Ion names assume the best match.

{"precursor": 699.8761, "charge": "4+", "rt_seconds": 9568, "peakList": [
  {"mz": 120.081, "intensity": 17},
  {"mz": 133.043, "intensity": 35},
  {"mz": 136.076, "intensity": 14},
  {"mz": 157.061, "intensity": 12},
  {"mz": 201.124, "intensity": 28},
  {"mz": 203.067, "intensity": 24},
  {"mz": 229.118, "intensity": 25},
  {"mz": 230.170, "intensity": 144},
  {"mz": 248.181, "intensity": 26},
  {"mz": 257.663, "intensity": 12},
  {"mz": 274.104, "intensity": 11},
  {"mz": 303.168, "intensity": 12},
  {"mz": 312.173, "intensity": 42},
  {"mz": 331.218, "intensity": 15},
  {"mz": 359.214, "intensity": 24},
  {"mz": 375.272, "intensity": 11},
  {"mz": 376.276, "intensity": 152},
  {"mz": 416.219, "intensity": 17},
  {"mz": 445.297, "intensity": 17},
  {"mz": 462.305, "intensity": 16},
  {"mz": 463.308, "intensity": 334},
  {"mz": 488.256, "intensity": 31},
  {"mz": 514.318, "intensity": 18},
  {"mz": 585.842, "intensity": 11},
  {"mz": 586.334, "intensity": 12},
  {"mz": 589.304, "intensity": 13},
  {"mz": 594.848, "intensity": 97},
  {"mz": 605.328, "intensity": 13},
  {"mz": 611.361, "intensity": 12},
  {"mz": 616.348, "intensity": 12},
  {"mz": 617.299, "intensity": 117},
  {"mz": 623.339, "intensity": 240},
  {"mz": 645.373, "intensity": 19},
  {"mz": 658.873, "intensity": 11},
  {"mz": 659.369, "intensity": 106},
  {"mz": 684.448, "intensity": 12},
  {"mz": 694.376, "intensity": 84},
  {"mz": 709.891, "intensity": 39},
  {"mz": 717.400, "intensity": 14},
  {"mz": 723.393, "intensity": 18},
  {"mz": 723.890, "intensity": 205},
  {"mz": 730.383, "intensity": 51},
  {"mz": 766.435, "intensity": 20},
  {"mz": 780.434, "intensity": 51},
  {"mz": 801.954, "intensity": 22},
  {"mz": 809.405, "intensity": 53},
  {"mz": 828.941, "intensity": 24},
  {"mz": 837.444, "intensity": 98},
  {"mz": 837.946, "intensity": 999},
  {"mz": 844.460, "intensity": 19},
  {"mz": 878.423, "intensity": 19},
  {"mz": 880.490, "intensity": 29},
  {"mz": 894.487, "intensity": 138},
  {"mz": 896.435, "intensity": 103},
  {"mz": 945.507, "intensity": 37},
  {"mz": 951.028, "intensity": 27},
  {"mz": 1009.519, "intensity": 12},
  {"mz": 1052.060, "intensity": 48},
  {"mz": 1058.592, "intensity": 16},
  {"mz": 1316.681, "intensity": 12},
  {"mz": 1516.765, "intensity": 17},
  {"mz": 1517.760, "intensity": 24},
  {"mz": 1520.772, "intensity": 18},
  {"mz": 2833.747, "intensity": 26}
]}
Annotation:
| m/z | ion |
|---|---|
| 376.28 | y(1) +K[+229.1629] |
| 463.31 | y(2) +S |
| 623.34 | y(3) +C[+57.0215] |
| 312.17 | y(3)^2+ |
| 694.38 | y(4) +A |
| 809.41 | y(5) +D |
| 896.44 | y(6) +S |
| 1009.52 | y(7) +L |
| 359.21 | b(1) +[+229.1629]-E |
| 488.26 | b(2) +E |
| 617.30 | b(3) +E |
| 730.38 | b(4) +I |
| 594.85 | b(6)^2+ +TK[+229.1629] |
| 659.37 | b(7)^2+ +E |
| 723.89 | b(8)^2+ +E |
| 780.43 | b(9)^2+ +I |
| 837.95 | b(10)^2+ +D |
| 894.49 | b(11)^2+ +I |
| 951.03 | b(12)^2+ +L |
| 1052.06 | b(14)^2+ +SD |
| 445.30 | y(2)-18 |
| 605.33 | y(3)-18 |
| 303.17 | y(3)-18^2+ |
| 878.42 | y(6)-18 |
| 585.84 | b(6)-18^2+ |
| 586.33 | b(6)-17^2+ |
| 828.94 | b(10)-18^2+ |
| 331.22 | a(1) |
| 589.30 | a(3) |
| 201.12 | LS internal |
| 203.07 | SD internal |
| 229.12 | ID internal |
| 274.10 | SDA internal |
| 616.35 | K[+229.1629]EE internal |
| 717.40 | TK[+229.1629]EE internal |
| 133.04 | immonium C(cam) |
| 230.17 | cleaved tag |
Rank 1: [+229.1629]-EEEITK[+229.1629]EEIDILSDAC[+57.0215]SK[+229.1629]
Est. probability: 0.99
Mods: a TMT 6/10/11-plex tag on the N-terminus, a TMT 6/10/11-plex tag on K6, carbamidomethylation on C16 and a TMT 6/10/11-plex tag on K18 | Elemental formula: C111[13C]12H205N24[15N]3O43S | Calculated mass: 2795.4719 Da | Precursor error: +1.2 ppm | Matched intensity: 85% | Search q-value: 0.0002 | Protein: Mitochondrial proton/calcium exchanger protein (LETM1, O95202) | Protein positions: 537-554 | Species: Homo sapiens | Order not shown by the fragments: T5-K6

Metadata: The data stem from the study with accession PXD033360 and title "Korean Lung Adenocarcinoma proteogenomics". In terms of species, the sample is from Homo sapiens. Sample conditions: material: lung tissue; clinical group: never-smoker lung adenocarcinoma without EGFR or ALK alteration; extract: tryptic peptides, high-pH reversed-phase fraction, global proteome; fraction: 16. The digest was prepared with trypsin. Instrument: Q Exactive (fragmentation by HCD).